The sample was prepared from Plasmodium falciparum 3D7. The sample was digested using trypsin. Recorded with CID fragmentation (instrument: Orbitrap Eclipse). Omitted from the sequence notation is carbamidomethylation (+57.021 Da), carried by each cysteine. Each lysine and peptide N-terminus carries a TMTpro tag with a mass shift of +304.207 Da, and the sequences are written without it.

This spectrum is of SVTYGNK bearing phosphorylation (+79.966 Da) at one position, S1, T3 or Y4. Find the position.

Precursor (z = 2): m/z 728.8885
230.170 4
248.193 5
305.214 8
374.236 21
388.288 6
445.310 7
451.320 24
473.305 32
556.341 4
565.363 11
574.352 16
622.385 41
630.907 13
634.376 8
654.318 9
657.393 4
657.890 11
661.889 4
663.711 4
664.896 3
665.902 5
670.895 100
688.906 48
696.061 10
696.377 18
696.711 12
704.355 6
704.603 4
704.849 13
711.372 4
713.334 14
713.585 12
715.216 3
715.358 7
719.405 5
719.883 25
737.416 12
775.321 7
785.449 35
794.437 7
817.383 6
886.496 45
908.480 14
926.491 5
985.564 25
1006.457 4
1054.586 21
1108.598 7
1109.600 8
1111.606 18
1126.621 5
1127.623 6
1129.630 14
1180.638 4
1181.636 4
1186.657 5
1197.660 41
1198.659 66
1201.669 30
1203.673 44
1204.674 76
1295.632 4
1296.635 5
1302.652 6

A modification at S1 accounts for y5 at 886.496 and y6 at 985.564, whereas one at T3 does not. Putting the modification on S1 matches y4 at 785.449, y5 at 886.496 and y6 at 985.564; putting it on Y4 does not. S1 carries the modification: S[Phospho]VTYGNK.

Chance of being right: 0.99
Identified fragments:
m/z 451.320: y1
m/z 565.363: y2
m/z 622.385: y3
m/z 785.449: y4
m/z 886.496: y5
m/z 985.564: y6
m/z 1006.457: b6
m/z 473.305: b2-H3PO4
m/z 574.352: b3-H3PO4
m/z 654.318: b3-H2O
m/z 737.416: b4-H3PO4
m/z 817.383: b4-H2O
m/z 794.437: b5-H3PO4
m/z 908.480: b6-H3PO4
m/z 719.883: p-H2O++
m/z 305.214: tag ion